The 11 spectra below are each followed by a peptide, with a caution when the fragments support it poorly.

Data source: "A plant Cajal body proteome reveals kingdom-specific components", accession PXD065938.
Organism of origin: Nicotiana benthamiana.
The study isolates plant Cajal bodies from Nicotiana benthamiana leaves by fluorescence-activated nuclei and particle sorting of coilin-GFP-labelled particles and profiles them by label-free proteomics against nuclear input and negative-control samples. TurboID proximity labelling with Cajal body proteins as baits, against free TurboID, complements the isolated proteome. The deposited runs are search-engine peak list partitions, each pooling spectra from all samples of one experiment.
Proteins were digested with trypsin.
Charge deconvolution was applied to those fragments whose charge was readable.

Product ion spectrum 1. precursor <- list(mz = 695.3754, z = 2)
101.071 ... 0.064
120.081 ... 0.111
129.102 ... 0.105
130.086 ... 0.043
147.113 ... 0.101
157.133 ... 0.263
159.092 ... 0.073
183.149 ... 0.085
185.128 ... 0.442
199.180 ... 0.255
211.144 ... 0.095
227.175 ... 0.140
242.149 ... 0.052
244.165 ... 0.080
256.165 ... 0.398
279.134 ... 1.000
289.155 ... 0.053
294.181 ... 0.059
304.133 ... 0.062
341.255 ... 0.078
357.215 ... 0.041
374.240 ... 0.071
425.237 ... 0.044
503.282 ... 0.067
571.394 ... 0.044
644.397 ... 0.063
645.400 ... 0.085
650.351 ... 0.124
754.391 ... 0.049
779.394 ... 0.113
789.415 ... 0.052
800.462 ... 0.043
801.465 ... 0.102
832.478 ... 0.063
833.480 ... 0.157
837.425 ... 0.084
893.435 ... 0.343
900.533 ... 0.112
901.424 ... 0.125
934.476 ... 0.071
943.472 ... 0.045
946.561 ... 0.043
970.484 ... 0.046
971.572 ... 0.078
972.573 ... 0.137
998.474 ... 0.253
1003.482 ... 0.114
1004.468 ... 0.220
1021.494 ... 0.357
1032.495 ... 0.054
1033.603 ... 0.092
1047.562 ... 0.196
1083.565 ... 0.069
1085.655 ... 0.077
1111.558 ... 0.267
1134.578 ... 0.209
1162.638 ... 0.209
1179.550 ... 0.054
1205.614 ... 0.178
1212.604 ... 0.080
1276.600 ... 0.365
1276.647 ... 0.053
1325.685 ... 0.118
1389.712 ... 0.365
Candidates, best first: unassigned

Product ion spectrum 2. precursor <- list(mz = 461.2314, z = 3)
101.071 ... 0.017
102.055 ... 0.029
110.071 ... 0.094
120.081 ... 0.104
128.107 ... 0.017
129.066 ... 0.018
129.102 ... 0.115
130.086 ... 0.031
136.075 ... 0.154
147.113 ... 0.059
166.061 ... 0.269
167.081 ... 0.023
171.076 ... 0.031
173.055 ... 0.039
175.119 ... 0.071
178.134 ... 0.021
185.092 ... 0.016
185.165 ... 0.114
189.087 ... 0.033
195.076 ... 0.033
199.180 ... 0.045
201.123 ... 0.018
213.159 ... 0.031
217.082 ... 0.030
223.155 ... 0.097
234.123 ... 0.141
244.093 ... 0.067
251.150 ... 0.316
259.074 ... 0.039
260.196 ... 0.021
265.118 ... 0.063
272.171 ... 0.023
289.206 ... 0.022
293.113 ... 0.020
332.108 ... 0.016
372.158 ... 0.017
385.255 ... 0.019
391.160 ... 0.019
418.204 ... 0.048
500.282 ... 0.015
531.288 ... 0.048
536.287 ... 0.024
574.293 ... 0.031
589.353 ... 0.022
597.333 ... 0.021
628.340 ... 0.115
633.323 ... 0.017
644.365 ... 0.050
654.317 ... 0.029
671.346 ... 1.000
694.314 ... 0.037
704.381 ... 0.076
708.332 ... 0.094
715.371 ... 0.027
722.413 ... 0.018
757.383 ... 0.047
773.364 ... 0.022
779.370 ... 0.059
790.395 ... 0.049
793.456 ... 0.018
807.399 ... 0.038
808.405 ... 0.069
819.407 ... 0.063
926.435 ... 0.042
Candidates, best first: {"IVDGAFAGN[Deamidated]GGM[Oxidation]KK": "favoured"}
Fragment annotation: 120.081 [imm. F] | 129.102 [y1-H2O] | 130.086 [y1-NH3] | 147.113 [y1] | 185.165 [a2] | 213.159 [b2] | 536.287 [y5] | 708.332 [y7] | 715.371 [y8-CH4SO] | 779.370 [y8] | 926.435 [y9]

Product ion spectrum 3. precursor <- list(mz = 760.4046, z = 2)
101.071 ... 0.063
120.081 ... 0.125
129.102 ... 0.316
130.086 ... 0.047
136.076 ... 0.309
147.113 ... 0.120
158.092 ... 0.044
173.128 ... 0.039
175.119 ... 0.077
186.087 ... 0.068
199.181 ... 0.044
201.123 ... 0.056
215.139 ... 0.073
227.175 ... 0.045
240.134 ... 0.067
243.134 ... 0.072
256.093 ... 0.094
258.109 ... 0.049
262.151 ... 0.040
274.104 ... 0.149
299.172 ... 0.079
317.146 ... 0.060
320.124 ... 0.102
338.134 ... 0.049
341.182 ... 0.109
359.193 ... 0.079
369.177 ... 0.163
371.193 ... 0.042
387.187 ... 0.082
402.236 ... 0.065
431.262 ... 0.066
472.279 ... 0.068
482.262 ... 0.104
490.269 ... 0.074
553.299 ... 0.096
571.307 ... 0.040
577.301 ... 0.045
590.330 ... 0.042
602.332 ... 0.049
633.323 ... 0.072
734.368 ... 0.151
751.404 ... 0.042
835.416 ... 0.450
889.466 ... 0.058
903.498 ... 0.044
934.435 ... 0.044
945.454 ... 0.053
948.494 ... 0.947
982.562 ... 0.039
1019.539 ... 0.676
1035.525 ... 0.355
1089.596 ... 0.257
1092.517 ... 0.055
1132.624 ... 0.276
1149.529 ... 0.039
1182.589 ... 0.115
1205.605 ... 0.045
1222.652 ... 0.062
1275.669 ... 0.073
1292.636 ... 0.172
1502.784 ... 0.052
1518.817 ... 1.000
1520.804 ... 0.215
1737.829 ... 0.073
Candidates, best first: {"EGSLLALTTSDNGIK isolated at M+1": "secure"}
Fragment annotation: 129.102 [y1-H2O] | 130.086 [y1-NH3] | 147.113 [y1] | 173.128 [int SL-CO] | 199.181 [int LL-CO] | 201.123 [int SL] | 215.139 [int LT] | 227.175 [int LL] | 256.093 [b3-H2O] | 274.104 [b3] | 359.193 [a4] | 369.177 [b4-H2O] | 387.187 [b4] | 431.262 [y4] | 482.262 [b5-H2O] | 553.299 [b6-H2O] | 571.307 [b6] | 633.323 [y6] | 734.368 [y7] | 835.416 [y8] | 948.494 [y9] | 1019.539 [y10] | 1132.624 [y11]

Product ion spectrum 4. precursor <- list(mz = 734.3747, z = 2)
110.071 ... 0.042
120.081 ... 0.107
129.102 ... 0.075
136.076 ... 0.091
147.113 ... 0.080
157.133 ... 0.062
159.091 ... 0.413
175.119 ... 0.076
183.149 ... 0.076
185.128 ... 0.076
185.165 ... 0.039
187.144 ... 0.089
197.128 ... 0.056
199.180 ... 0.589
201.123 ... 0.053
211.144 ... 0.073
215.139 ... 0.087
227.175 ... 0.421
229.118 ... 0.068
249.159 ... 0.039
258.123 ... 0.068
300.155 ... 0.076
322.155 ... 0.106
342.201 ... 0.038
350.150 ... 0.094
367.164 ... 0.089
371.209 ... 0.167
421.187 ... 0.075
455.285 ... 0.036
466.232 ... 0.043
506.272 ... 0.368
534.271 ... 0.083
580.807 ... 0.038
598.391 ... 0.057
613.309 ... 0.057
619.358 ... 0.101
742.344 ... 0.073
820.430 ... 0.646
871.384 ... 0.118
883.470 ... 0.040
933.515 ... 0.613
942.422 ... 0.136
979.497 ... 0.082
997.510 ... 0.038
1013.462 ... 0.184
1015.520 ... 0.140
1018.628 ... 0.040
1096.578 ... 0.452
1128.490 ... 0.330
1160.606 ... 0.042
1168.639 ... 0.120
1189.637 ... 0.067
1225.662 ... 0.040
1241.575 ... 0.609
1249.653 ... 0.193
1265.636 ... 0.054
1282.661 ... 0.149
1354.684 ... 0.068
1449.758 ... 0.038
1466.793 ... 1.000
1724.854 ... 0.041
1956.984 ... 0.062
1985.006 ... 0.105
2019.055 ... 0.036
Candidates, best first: {"LILDAAEEFVGM[Dioxidation]K": "probable"}
Fragment annotation: 120.081 [imm. F] | 129.102 [y1-H2O] | 147.113 [y1] | 199.180 [a2] | 227.175 [b2] | 300.155 [int LDA] | 342.201 [int ILD] | 367.164 [y3] | 455.285 [b4] | 466.232 [y4] | 742.344 [y6] | 871.384 [y7] | 942.422 [y8] | 1013.462 [y9] | 1128.490 [y10] | 1241.575 [y11]

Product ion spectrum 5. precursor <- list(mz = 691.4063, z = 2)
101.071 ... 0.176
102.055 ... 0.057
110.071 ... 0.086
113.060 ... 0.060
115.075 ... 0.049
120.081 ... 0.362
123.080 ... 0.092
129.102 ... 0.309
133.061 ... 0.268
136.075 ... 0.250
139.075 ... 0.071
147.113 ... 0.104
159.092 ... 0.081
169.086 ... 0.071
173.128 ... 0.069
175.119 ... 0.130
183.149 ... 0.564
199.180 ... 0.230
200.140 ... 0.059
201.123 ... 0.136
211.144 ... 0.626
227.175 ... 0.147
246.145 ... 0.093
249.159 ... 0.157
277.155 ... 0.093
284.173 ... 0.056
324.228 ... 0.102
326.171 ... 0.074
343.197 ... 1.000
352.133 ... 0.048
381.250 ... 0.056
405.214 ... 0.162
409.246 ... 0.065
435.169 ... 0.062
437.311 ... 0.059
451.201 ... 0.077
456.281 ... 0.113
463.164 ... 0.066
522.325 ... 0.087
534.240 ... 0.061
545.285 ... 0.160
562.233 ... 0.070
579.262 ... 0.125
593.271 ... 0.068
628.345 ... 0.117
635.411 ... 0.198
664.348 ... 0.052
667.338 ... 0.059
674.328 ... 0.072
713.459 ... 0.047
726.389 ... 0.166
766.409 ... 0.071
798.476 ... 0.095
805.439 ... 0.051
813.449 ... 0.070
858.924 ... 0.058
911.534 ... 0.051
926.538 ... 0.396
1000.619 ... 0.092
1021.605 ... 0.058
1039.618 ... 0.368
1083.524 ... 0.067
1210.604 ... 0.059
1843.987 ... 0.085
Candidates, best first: {"YIQPTPILLPIN": "secure"}
Fragment annotation: 101.071 [imm. Q] | 133.061 [y1] | 136.075 [imm. Y] | 246.145 [y2] | 249.159 [a2] | 277.155 [b2] | 324.228 [int PIL] | 326.171 [y3-NH3] | 343.197 [y3] | 405.214 [b3] | 409.246 [int PTPI] | 437.311 [int PILL] | 456.281 [y4] | 522.325 [int PTPIL] | 635.411 [int PTPILL] | 813.449 [b7] | 926.538 [b8] | 1021.605 [b9-H2O] | 1039.618 [b9]

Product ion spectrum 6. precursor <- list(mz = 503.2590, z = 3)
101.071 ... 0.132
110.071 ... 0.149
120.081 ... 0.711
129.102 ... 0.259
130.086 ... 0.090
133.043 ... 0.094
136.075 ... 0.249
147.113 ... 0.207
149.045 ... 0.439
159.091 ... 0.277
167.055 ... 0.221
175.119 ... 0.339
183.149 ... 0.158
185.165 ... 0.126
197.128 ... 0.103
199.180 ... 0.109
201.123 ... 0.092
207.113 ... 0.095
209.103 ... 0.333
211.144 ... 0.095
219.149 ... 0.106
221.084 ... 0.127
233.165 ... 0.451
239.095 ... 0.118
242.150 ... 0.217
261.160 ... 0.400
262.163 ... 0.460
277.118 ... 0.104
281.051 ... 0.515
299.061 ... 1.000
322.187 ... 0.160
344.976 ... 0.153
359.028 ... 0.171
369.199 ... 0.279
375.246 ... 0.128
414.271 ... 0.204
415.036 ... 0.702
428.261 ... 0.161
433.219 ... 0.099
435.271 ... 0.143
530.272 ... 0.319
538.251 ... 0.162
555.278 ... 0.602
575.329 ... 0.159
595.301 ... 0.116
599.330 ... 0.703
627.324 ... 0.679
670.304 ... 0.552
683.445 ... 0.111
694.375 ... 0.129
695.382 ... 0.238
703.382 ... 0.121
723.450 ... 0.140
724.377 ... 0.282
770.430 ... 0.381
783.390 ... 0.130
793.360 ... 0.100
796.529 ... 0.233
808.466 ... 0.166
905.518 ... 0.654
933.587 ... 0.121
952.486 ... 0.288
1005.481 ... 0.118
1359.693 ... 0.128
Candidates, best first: {"FERPPPLDWGHR isolated at M+1": "secure"}
Fragment annotation: 110.071 [imm. H] | 120.081 [imm. F] | 159.091 [imm. W] | 175.119 [y1] | 277.118 [b2] | 369.199 [y3] | 433.219 [b3] | 530.272 [b4] | 538.251 [y4-NH3] | 555.278 [y4] | 599.330 [a5] | 627.324 [b5] | 670.304 [y5] | 724.377 [b6] | 783.390 [y6] | 952.486 [b8] | 1359.693 [y11]

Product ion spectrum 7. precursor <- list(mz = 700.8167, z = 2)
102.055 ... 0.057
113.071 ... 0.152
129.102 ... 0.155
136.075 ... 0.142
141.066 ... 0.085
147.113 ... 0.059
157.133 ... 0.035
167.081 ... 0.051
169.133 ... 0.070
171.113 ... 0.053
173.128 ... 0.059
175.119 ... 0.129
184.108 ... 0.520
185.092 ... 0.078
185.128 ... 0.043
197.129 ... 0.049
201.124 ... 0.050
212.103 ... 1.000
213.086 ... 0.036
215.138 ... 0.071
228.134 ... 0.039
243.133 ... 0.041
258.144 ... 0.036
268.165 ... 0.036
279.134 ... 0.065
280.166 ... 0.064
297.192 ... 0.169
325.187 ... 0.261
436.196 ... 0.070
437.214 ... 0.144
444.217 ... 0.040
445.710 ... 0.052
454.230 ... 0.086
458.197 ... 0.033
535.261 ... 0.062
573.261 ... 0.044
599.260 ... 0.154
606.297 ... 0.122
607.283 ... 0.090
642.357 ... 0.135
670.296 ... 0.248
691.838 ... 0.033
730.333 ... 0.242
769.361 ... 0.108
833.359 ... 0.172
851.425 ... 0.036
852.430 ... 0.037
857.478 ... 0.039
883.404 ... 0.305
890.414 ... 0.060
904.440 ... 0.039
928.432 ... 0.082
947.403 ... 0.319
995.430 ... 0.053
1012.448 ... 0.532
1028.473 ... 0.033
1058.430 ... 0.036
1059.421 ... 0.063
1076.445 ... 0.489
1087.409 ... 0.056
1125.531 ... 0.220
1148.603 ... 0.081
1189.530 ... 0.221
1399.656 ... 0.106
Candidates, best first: {"[Delta:H(2)C(2)]-NALENYAYNM[Oxidation]R": "probable"}
Fragment annotation: 102.055 [imm. E] | 113.071 [a1] | 136.075 [imm. Y] | 141.066 [b1] | 157.133 [int AL-CO] | 175.119 [y1] | 184.108 [a2] | 185.128 [int AL] | 212.103 [b2] | 215.138 [int LE-CO] | 243.133 [int LE] | 297.192 [a3] | 325.187 [b3] | 436.196 [y3] | 454.230 [b4] | 535.261 [y4-CH4SO] | 599.260 [y4] | 606.297 [y5-CH4SO] | 670.296 [y5] | 769.361 [y6-CH4SO] | 833.359 [y6] | 883.404 [y7-CH4SO] | 947.403 [y7] | 1012.448 [y8-CH4SO] | 1058.430 [y8-H2O] | 1059.421 [y8-NH3] | 1076.445 [y8] | 1125.531 [y9-CH4SO] | 1189.530 [y9]

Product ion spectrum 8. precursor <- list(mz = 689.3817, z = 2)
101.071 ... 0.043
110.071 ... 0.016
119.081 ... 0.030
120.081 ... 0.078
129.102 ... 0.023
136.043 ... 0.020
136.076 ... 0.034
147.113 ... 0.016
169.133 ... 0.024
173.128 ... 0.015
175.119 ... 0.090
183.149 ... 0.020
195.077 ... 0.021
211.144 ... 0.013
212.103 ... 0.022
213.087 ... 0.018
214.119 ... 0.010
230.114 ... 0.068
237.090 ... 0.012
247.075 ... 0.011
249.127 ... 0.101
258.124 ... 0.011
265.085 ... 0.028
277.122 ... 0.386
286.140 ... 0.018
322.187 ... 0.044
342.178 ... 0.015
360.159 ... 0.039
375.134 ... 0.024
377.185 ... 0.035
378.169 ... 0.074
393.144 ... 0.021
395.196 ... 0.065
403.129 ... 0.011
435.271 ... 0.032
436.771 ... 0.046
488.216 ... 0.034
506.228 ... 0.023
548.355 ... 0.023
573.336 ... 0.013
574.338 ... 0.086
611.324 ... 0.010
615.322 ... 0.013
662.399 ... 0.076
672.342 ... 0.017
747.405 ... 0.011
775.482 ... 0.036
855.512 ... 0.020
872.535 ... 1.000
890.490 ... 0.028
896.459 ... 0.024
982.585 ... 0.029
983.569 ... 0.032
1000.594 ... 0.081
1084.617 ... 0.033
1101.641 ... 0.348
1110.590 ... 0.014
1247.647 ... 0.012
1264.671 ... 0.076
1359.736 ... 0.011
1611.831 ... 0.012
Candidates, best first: {"IM[Dioxidation]TQPINLIFR": "probable"}
Fragment annotation: 101.071 [imm. Q] | 120.081 [imm. F] | 175.119 [y1] | 183.149 [int PI-CO] | 211.144 [int PI] | 212.103 [int TQ-H2O] | 230.114 [int TQ] | 237.090 [int M[Dioxidation]T-CO] | 247.075 [int M[Dioxidation]T-H2O] | 249.127 [a2] | 265.085 [int M[Dioxidation]T] | 277.122 [b2] | 322.187 [y2] | 360.159 [b3-H2O] | 375.134 [int M[Dioxidation]TQ-H2O] | 378.169 [b3] | 393.144 [int M[Dioxidation]TQ] | 435.271 [y3] | 436.771 [y7^2+] | 488.216 [b4-H2O] | 506.228 [b4] | 548.355 [y4] | 662.399 [y5] | 775.482 [y6] | 855.512 [y7-NH3] | 872.535 [y7] | 983.569 [y8-NH3] | 1000.594 [y8] | 1084.617 [y9-NH3] | 1101.641 [y9] | 1247.647 [y10-NH3] | 1264.671 [y10]

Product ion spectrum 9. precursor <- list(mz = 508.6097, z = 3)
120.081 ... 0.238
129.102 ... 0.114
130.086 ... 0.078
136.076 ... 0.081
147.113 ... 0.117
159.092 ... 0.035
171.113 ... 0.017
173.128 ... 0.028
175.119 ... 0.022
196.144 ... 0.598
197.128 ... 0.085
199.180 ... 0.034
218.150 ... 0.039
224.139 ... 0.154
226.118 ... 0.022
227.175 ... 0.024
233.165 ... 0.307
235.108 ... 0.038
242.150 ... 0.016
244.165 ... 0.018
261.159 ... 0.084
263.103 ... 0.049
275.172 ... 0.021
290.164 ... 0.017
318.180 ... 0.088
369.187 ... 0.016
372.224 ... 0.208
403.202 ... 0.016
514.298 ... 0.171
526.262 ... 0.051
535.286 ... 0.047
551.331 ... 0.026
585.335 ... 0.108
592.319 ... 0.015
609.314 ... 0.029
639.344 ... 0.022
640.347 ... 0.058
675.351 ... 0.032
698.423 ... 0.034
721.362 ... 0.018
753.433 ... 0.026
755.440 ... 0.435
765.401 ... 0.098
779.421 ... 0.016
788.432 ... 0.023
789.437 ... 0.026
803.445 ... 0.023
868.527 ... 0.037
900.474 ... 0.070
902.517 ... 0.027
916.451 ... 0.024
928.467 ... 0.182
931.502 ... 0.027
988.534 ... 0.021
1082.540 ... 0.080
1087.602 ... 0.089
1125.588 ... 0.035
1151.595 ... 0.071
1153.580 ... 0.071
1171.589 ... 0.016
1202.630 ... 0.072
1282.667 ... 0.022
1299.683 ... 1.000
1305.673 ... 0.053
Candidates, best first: unassigned

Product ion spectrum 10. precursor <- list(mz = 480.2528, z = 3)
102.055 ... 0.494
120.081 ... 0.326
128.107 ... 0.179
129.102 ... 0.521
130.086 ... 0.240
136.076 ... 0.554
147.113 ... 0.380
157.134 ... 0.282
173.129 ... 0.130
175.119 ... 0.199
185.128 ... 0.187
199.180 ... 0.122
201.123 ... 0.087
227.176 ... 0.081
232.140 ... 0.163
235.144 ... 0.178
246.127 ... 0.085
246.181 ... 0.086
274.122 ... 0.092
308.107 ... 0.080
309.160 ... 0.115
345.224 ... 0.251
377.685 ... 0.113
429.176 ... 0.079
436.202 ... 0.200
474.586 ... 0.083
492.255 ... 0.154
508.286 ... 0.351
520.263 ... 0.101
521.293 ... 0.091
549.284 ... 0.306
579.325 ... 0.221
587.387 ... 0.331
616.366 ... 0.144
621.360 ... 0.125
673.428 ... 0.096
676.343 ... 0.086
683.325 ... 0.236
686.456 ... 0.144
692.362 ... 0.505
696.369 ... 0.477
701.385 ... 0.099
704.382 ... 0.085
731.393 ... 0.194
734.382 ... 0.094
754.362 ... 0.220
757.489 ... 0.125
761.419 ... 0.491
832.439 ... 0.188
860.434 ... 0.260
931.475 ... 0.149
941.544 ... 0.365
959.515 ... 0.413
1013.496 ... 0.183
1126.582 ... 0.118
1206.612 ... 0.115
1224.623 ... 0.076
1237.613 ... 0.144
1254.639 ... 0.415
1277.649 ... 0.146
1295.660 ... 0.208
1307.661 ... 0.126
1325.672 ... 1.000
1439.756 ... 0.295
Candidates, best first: {"KFC[Carbamidomethyl]LEPT[Dehydrated]SFTVK": "outside chance", "KFC[Carbamidomethyl]LEPTSFT[Dehydrated]VK": "outside chance"}
Positional isomers that this scan does not fully resolve.
Fragment annotation (top candidate): 102.055 [imm. E] | 120.081 [imm. F] | 129.102 [y1-H2O] | 130.086 [y1-NH3] | 147.113 [y1] | 246.181 [y2] | 436.202 [b3] | 521.293 [a4] | 549.284 [b4] | 761.419 [y7]

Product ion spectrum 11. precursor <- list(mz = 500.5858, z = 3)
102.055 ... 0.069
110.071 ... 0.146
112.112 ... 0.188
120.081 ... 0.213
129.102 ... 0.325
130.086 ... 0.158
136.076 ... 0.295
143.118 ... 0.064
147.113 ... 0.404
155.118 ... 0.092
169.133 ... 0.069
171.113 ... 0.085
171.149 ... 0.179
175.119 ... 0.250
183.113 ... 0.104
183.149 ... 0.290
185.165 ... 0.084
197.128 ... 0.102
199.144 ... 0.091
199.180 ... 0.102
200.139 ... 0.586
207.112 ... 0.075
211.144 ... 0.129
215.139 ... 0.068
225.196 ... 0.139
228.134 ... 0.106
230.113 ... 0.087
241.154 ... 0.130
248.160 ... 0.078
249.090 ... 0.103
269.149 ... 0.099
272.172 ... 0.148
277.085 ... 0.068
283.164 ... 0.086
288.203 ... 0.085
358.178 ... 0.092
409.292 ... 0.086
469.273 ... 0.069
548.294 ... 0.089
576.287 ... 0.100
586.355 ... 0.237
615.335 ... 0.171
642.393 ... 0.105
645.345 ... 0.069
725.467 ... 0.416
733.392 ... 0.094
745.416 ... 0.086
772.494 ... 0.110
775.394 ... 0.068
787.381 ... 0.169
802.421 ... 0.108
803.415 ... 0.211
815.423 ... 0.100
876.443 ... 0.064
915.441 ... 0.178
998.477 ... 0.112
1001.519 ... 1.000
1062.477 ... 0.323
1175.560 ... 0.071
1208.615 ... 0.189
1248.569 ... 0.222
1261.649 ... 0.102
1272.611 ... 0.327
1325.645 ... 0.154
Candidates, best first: {"NLPIM[Oxidation]QGN[Deamidated]GHFVR": "probable"}
Fragment annotation: 110.071 [imm. H] | 120.081 [imm. F] | 175.119 [y1] | 200.139 [a2] | 228.134 [b2] | 358.178 [int PIM[Oxidation]] | 615.335 [y5] | 787.381 [y7] | 915.441 [y8] | 998.477 [y9-CH4SO] | 1062.477 [y9] | 1175.560 [y10] | 1208.615 [y11-CH4SO] | 1272.611 [y11]